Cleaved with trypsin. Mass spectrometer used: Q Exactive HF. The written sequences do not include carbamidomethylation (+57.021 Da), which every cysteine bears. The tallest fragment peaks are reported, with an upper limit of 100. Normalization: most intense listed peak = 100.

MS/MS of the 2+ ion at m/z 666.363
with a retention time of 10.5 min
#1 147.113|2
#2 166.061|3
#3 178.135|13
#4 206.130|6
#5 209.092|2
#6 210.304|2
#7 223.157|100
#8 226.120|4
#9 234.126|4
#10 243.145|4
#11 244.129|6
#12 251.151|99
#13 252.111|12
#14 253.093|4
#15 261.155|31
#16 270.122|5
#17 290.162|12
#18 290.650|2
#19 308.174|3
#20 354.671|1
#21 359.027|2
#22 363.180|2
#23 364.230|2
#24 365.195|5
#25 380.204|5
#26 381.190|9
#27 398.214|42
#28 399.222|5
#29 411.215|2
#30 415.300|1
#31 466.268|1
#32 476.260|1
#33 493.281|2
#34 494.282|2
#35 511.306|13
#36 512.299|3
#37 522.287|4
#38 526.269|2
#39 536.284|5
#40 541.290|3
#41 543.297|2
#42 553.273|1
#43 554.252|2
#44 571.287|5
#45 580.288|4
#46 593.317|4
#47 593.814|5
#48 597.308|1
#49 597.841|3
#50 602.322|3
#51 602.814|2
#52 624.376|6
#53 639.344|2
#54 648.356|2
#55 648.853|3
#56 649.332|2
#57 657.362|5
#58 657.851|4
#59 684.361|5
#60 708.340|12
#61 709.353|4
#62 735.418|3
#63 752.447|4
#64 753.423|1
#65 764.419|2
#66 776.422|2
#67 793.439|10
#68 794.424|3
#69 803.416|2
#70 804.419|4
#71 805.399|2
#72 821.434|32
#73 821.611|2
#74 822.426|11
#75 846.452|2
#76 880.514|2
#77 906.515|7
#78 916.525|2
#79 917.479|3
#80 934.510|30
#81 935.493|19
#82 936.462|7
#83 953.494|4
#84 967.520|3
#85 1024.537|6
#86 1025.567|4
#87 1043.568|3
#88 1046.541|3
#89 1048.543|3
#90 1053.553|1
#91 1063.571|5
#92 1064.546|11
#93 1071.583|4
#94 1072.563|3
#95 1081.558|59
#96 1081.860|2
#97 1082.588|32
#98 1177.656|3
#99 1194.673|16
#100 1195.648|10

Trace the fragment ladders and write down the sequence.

Since the precursor at m/z 666.363 has charge 2+, its neutral mass is 1330.711 Da.

The y ladder begins at 19.018 (water plus a proton) and is read from the C-terminus:
y1 147.113: +128.095 = K
y2 261.155: +114.042 = N
y3 398.214: +137.059 = H
y4 511.306: +113.092 = L/I
y5 624.376: +113.070 = L/I
y6 752.447: +128.071 = Q
y7 880.514: +128.067 = Q
y ion 1194.673: +314.159 = a gap that fits K + W (order open)
Subtracting the last y ion from MH+: 137.05 = H

b ladder (N-terminus first), start = proton (1.007):
b2 251.151: +250.144 = a gap that fits H + L/I (order open)
b3 308.174: +57.023 = G
b4 365.195: +57.021 = G
b6 580.288: +215.093 = a gap that fits N + T, or Q + S (order open)
b7 708.340: +128.052 = Q
b8 821.434: +113.094 = L/I
b9 934.510: +113.076 = L/I
b10 1071.583: +137.073 = H
Gap between the last b ion and the whole peptide (MH+, less water): 242.13 = a gap that fits E + L/I, or K + N (order open)

Joining the ladders at b 251.151 and y 1194.673: 113.10 = L/I
Joining the ladders at b 365.195 and y 880.514: 87.02 = S

The matching peptide is HLGGSQQLLHNK; 1330.711 Da is its calculated mass. Caveat: nothing in these steps tells L from I.

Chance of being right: 0.99
Explained peaks: 147.113 is y1 | 261.155 is y2 | 398.214 is y3 | 511.306 is y4 | 624.376 is y5 | 752.447 is y6 | 880.514 is y7 | 967.520 is y8 | 1024.537 is y9 | 1081.558 is y10 | 541.290 is y10^2 | 1194.673 is y11 | 597.841 is y11^2 | 251.151 is b2 | 308.174 is b3 | 365.195 is b4 | 580.288 is b6 | 290.650 is b6^2 | 708.340 is b7 | 354.671 is b7^2 | 821.434 is b8 | 411.215 is b8^2 | 934.510 is b9 | 1071.583 is b10 | 536.284 is b10^2 | 593.317 is b11^2 | 243.145 is y2-H2O | 244.129 is y2-NH3 | 380.204 is y3-H2O | 381.190 is y3-NH3 | 494.282 is y4-NH3 | 735.418 is y6-NH3 | 1063.571 is y10-H2O | 1064.546 is y10-NH3 | 1177.656 is y11-NH3 | 290.162 is b3-H2O | 803.416 is b8-H2O | 917.479 is b9-NH3 | 1053.553 is b10-H2O | 223.157 is a2 | 793.439 is a8 | 906.515 is a9 | 657.362 is parent-H2O^2 | 657.851 is parent-NH3^2 | 252.111 is HN internal | 593.814 is b11^2 isotope